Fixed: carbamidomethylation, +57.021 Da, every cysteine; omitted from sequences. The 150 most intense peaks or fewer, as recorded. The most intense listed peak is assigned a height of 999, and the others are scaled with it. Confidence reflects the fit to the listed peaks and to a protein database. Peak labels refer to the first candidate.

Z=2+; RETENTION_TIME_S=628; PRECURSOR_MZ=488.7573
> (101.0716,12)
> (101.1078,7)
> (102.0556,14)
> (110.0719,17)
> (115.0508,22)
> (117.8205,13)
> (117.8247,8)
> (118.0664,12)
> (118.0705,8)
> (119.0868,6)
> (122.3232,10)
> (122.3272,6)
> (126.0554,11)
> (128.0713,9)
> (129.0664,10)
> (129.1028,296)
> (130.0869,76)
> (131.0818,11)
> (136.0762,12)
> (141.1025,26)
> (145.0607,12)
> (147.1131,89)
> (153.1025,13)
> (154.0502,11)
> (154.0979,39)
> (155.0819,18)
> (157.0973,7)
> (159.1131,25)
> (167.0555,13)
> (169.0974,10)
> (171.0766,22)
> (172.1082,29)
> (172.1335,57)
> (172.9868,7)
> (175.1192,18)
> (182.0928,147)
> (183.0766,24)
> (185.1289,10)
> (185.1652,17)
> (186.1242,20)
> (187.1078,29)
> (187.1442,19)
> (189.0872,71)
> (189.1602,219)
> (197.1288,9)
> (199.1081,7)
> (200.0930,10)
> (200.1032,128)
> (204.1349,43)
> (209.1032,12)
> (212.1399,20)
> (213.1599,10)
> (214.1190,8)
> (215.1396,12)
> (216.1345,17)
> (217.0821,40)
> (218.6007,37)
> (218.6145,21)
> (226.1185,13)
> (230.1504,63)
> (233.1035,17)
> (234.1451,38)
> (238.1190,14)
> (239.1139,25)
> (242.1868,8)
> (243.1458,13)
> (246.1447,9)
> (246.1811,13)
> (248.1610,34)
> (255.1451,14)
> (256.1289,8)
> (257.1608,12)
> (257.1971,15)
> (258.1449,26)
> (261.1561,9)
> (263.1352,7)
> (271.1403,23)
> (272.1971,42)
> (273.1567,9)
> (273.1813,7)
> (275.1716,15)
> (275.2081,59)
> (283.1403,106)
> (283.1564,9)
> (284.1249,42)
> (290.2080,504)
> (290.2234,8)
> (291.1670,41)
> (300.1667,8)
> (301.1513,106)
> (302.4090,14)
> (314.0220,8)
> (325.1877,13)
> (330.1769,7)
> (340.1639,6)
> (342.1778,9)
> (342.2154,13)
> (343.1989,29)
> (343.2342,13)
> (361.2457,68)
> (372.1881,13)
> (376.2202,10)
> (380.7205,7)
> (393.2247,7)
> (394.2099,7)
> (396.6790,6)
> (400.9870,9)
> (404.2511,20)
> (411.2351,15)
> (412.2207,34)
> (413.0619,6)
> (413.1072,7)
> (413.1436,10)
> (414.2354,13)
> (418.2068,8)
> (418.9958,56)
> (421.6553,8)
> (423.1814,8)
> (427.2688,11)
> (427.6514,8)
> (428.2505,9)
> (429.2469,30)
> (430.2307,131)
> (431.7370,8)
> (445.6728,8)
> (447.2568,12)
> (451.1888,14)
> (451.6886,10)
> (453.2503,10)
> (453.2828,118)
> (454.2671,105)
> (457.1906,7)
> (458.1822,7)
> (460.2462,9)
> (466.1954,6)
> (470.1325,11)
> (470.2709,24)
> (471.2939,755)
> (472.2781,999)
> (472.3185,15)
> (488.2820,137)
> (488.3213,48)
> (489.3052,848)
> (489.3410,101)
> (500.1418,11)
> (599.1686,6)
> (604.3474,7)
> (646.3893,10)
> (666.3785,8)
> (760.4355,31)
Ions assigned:
y1+ +K	147.1131
y2+ +G	204.1349
y3+ +S	291.1670
y4+ +L	404.2511
y5+ +K[GG]	646.3893
y6+ +N	760.4355
y6++	380.7205
b2+ +SE	217.0821
y1-H2O+	129.1028
y1-NH3+	130.0869
y2-H2O+	186.1242
y2-NH3+	187.1078
y3-H2O+	273.1567
a2+	189.0872
imm K	101.1078
imm E	102.0556
Candidate peptides:
#1 SENK[GG]LSGK, probability 90%
Formula: C39H69N13O16
Calculated mass: 975.4985 Da
Error: +1.6 ppm
Bonds covered: 6 of 7
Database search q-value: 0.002
Organism: Homo sapiens
Precursor neutral mass: 975.500 Da

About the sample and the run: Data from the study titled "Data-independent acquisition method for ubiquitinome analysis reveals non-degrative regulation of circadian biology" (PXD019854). Sample source (organism): Homo sapiens. Experimental condition: strain: U2OS; material: cells; treatment: MG132 (proteasome inhibitor); dose: 10 µM; time: 4 h; medium: DMEM with 10% fetal bovine serum; extract: diGly (K-ε-GG) antibody enrichment; fraction: pool P1. The digestion used trypsin. The fragmentation method was HCD, and the measurements were made on Q Exactive.